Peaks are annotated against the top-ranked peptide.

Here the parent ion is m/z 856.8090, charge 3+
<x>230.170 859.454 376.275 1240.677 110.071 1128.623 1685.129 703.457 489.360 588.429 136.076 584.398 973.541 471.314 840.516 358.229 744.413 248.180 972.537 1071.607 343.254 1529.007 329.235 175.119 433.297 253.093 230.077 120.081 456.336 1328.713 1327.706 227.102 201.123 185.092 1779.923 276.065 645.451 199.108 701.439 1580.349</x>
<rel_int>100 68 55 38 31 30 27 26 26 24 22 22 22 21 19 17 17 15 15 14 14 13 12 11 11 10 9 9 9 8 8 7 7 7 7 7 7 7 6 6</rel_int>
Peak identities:
376.275	y1 +K(tmt)
489.360	y2 +L
588.429	y3 +V
703.457	y4 +D
840.516	y5 +H
1240.677	y9
1327.706	y10 +S
358.229	b1 +(tmt)-Q
471.314	b2 +L
584.398	b3 +L
859.454	b5 +C(cam)D
972.537	b6 +L
1071.607	b7 +V
1128.623	b8 +G
185.092	SP internal
201.123	IS internal
253.093	HD internal
276.065	C(cam)D internal
110.071	H immonium
230.170	cleaved tag
1328.713	y10 13C
Peptide call: (tmt)-QLLC(cam)DLVGISPSSEHDVLK(tmt) [99%]
Formula: C107[13C]8H192N26[15N]2O35S
Calculated mass: 2567.4035 Da
Mass error: +0.7 ppm
Matched intensity: 71%
Cleavages seen: 14 of 18
Source protein: Alpha-aminoadipic semialdehyde synthase, mitochondrial (AASS, Q9UDR5)
Location: 762-780
Species: Homo sapiens
Precursor neutral mass: 2567.405 Da

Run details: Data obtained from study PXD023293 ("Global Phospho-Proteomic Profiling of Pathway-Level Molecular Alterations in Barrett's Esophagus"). The material is from Homo sapiens. The sample: material: esophageal biopsy; multiplexed: Barrett's esophagus, paired adjacent normal and non-Barrett's control biopsies. The proteins were cleaved with trypsin. Spectra from Q Exactive HF-X. These are deconvoluted peaks, so an ion of higher charge, the precursor included, can appear at its 1+ m/z.